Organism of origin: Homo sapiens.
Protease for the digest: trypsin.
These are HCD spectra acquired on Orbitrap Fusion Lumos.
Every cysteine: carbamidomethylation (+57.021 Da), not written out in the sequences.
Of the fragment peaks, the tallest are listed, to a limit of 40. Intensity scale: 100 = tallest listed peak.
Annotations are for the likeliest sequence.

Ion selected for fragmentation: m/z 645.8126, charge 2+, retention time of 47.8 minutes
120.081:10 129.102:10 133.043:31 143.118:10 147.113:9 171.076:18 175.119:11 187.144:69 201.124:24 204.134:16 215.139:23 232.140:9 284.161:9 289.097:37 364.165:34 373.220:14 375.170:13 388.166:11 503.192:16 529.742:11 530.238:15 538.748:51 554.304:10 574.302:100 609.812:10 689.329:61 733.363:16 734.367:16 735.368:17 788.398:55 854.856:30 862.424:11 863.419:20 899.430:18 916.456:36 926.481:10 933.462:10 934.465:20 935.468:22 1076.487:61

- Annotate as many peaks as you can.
    147.113 y1 +K
  204.134 y2 +G
  364.165 y3 +C
  574.302 y5 +PI
  689.329 y6 +D
  788.398 y7 +V
  916.456 y8 +Q
  1076.487 y9 +C
  538.748 y9 2+
  215.139 b2 +TL
  375.170 b3 +C
  129.102 y1-H2O
  899.430 y8-NH3
  529.742 y9-H2O 2+
  530.238 y9-NH3 2+
  187.144 a2
  289.097 internal-CQ
  388.166 internal-CQV
  503.192 internal-CQVD
  133.043 immonium C(cam)

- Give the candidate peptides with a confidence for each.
  TLCQVDPICGK
Confidence in the match: 99%